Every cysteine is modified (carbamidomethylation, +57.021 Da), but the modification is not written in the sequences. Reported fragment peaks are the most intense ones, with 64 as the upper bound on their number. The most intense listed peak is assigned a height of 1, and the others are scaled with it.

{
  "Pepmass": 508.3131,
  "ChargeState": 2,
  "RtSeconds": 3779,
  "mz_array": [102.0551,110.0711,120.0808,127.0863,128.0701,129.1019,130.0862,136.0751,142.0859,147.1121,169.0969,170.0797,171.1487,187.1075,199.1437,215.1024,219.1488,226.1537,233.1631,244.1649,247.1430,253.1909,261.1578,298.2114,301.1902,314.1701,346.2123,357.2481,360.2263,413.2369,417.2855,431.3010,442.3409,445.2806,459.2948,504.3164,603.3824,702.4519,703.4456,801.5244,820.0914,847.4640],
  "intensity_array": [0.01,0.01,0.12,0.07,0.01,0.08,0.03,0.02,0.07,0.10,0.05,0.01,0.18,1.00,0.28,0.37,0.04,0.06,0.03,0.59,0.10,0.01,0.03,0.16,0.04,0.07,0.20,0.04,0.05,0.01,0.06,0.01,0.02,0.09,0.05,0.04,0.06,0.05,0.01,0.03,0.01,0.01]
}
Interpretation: DVVVVFIPK [0.99]
Mods: none; Molecular formula: C50H82N10O12; Error: +0.3 ppm; Explained intensity: 90%; Cleavages seen: 7 of 8; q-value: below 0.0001; From protein: Periplasmic binding protein domain-containing protein (HMPREF9195_00529, A0AA87NTS4); Protein positions: 34-42
Peak annotations: y1 147.1121; y2 244.1649; y3 357.2481; y4 504.3164; y5 603.3824; y6 702.4519; y7 801.5244; b2 215.1024; b3 314.1701; b4 413.2369; y1-H2O 129.1019; y1-NH3 130.0862; y2-H2O 226.1537; a2 187.1075; int(VV-CO) 171.1487; int(VV) 199.1437; int(VF-CO) 219.1488; int(FI-CO) 233.1631; int(VF) 247.1430; int(FI) 261.1578; int(VVV) 298.2114; int(VVF) 346.2123; int(VFI) 360.2263; int(VVVF) 445.2806; int(VVFI) 459.2948; imm F 120.0808

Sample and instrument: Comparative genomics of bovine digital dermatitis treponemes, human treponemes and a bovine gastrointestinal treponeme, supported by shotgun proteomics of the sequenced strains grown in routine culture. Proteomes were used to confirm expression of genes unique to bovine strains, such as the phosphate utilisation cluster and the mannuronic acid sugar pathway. The sample: material: cell pellet. Protease: trypsin. MS used: Q Exactive.